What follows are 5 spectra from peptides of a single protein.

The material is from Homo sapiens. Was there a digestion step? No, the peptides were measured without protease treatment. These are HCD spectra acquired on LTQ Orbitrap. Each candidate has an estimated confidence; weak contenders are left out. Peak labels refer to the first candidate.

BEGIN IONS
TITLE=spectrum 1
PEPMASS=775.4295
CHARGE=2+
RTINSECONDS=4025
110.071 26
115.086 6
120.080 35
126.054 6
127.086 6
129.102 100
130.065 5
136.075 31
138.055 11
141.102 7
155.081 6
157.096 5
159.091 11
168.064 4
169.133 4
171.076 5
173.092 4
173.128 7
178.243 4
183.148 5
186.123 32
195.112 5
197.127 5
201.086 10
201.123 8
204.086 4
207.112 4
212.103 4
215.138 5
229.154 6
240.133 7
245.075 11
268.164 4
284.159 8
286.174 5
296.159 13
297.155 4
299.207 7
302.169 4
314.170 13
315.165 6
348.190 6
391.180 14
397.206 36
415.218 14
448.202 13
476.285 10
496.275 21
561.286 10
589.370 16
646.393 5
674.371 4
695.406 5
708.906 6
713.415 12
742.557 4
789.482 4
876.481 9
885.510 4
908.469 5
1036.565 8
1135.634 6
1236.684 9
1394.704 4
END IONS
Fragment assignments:
- 391.180: y3 +KED
- 448.202: y4 +G
- 561.286: y5 +L
- 674.371: y6 +L
- 908.469: y8 +AY
- 1036.565: y9 +K
- 1135.634: y10 +V
- 1236.684: y11 +T
- 201.086: b2 +[Acetyl]-AS
- 314.170: b3 +L
- 415.218: b4 +T
- 713.415: b7 +VKA
- 876.481: b8 +Y
- 708.906: b13(2+)
- 245.075: y2-18
- 296.159: b3-18
- 397.206: b4-18
- 496.275: b5-18
- 695.406: b7-18
- 173.092: a2
- 286.174: a3
- 284.159: internal-SLT-18
- 297.155: internal-GKE-18
- 299.207: internal-VKA
- 302.169: internal-SLT
- 315.165: internal-GKE
- 348.190: internal-AYL
- 476.285: internal-KAYL
- 136.075: Y immonium
Interpretation: [Acetyl]-ASLTVKAYLLGKED (prob. 0.99)

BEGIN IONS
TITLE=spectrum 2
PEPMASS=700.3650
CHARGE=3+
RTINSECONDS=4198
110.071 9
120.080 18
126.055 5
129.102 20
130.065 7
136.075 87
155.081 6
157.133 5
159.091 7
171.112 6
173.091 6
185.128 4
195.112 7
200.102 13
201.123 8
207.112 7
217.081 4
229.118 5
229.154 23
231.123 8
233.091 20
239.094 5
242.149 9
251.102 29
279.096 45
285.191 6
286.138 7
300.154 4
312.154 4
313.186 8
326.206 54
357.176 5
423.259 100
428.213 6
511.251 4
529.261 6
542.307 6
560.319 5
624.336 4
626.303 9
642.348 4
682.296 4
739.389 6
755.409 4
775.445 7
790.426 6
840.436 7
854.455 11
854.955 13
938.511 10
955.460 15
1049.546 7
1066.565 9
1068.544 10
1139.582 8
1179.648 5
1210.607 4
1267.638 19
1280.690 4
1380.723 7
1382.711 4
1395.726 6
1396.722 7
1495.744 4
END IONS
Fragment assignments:
- 229.154: y2 +PL
- 326.206: y3 +P
- 423.259: y4 +P
- 560.319: y5 +H
- 775.445: y7 +SK
- 938.511: y8 +Y
- 1066.565: y9 +Q
- 1179.648: y10 +I
- 1280.690: y11 +T
- 1395.726: y12 +D
- 790.426: y14(2+) +AL
- 854.455: y16(2+) +GA
- 279.096: b2 +YD
- 1049.546: y9-17
- 251.102: a2
- 157.133: internal-AL-28
- 171.112: internal-IG
- 185.128: internal-AL
- 195.112: internal-PP
- 200.102: internal-GAA
- 201.123: internal-DI-28
- 217.081: internal-DT
- 229.118: internal-DI
- 242.149: internal-IQ
- 286.138: internal-DIG
- 300.154: internal-ALD
- 313.186: internal-IGAA
- 357.176: internal-DIGA
- 110.071: H immonium
- 136.075: Y immonium
- 854.955: y16(2+)+i
- 1396.722: y12+i
Interpretation: YDIGAALDTIQYSKHPPPL (prob. 0.99)

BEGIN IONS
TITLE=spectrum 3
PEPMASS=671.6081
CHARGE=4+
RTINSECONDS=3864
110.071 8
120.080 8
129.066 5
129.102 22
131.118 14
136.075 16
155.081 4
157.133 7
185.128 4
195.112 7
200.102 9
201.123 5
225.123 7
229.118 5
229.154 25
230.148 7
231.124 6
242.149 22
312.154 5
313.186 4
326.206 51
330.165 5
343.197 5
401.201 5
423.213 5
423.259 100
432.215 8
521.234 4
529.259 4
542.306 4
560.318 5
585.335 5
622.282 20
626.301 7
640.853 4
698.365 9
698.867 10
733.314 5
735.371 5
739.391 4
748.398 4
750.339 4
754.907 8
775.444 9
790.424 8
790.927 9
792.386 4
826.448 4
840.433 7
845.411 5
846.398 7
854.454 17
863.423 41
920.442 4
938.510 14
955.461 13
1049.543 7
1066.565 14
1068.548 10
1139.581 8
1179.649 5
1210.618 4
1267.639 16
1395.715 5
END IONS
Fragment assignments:
- 229.154: y2 +PL
- 326.206: y3 +P
- 423.259: y4 +P
- 560.318: y5 +H
- 775.444: y7 +SK
- 938.510: y8 +Y
- 1066.565: y9 +Q
- 1179.649: y10 +I
- 640.853: y11(2+) +T
- 1395.715: y12 +D
- 698.365: y12(2+)
- 754.907: y13(2+) +L
- 790.424: y14(2+) +A
- 854.454: y16(2+) +GA
- 242.149: b2 +LQ
- 343.197: b3 +T
- 585.335: b5 +KN
- 748.398: b6 +Y
- 863.423: b7 +D
- 432.215: b7(2+)
- 1049.543: y9-17
- 225.123: b2-17
- 845.411: b7-18
- 846.398: b7-17
- 423.213: b7-18(2+)
- 129.066: internal-GA
- 157.133: internal-AL-28
- 185.128: internal-AL
- 195.112: internal-PP
- 200.102: internal-GAA
- 201.123: internal-DI-28
- 229.118: internal-DI
- 230.148: internal-TK
- 312.154: internal-LDT-18
- 313.186: internal-IGAA
- 330.165: internal-LDT
- 401.201: internal-ALDT
- 521.234: internal-KNYD
- 110.071: H immonium
- 136.075: Y immonium
- 698.867: y12(2+)+i
- 790.927: y14(2+)+i
Interpretation: LQTKNYDIGAALDTIQYSKHPPPL (prob. 0.99)

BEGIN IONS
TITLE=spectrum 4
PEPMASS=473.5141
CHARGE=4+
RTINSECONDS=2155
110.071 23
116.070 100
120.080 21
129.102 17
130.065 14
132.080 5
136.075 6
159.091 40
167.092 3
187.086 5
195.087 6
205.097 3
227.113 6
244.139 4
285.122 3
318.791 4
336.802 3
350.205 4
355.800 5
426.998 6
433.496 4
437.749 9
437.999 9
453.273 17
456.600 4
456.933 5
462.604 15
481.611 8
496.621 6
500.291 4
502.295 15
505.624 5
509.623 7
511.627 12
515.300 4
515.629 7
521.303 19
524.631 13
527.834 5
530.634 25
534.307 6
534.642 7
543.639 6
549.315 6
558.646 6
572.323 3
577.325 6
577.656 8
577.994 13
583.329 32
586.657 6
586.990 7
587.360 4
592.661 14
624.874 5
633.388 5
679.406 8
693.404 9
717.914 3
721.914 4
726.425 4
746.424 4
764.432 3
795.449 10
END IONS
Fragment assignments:
- 116.070: y1 +P
- 244.139: b2 +SR
- 350.205: b5(2+) +WLR
- 527.834: b8(2+) +KVK
- 624.874: b10(2+) +HG
- 693.404: b11(2+) +H
- 462.604: b11(3+)
- 511.627: b12(3+) +F
- 795.449: b13(2+) +G
- 530.634: b13(3+)
- 592.661: b14(3+) +W
- 227.113: b2-17
- 587.360: b9-18(2+)
- 167.092: internal-HG-28
- 195.087: internal-HG
- 205.097: internal-FG
- 110.071: H immonium
- 120.080: F immonium
- 159.091: W immonium
Interpretation: SRWLRKVKHGHFGWP (prob. 0.99)

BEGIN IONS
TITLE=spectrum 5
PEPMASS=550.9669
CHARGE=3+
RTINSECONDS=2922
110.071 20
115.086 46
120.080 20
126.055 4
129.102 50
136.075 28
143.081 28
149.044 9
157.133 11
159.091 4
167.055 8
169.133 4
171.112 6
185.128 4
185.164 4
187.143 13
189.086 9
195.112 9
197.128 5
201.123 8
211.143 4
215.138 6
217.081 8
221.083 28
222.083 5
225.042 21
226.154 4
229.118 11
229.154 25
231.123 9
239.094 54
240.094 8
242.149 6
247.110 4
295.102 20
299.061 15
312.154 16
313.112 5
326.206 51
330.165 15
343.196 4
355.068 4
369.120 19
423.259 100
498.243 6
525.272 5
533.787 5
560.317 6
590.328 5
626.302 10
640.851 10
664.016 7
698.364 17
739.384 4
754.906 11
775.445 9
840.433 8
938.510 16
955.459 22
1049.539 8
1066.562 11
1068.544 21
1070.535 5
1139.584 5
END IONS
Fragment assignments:
- 229.154: y2 +PL
- 326.206: y3 +P
- 423.259: y4 +P
- 560.317: y5 +H
- 775.445: y7 +SK
- 938.510: y8 +Y
- 1066.562: y9 +Q
- 533.787: y9(2+)
- 590.328: y10(2+) +I
- 640.851: y11(2+) +T
- 698.364: y12(2+) +D
- 754.906: y13(2+) +L
- 143.081: b2 +AA
- 211.143: y2-18
- 1049.539: y9-17
- 525.272: y9-17(2+)
- 115.086: a2
- 157.133: internal-AL-28
- 185.128: internal-AL
- 187.143: internal-TI-28
- 189.086: internal-DT-28
- 195.112: internal-PP
- 197.128: internal-TI-18
- 201.123: internal-LD-28
- 215.138: internal-TI
- 217.081: internal-DT
- 229.118: internal-LD
- 242.149: internal-IQ
- 312.154: internal-LDT-18
- 330.165: internal-LDT
- 343.196: internal-TIQ
- 110.071: H immonium
- 136.075: Y immonium
Interpretation: AALDTIQYSKHPPPL (prob. 0.99)

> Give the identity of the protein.
Sequestosome-1 (SQSTM1, Q13501).

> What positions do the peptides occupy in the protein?
ASLTVKAYLLGKED (2-15), SRWLRKVKHGHFGWP (182-196), LQTKNYDIGAALDTIQYSKHPPPL (417-440), YDIGAALDTIQYSKHPPPL (422-440), AALDTIQYSKHPPPL (426-440).

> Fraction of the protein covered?
53 of 440 residues (12%).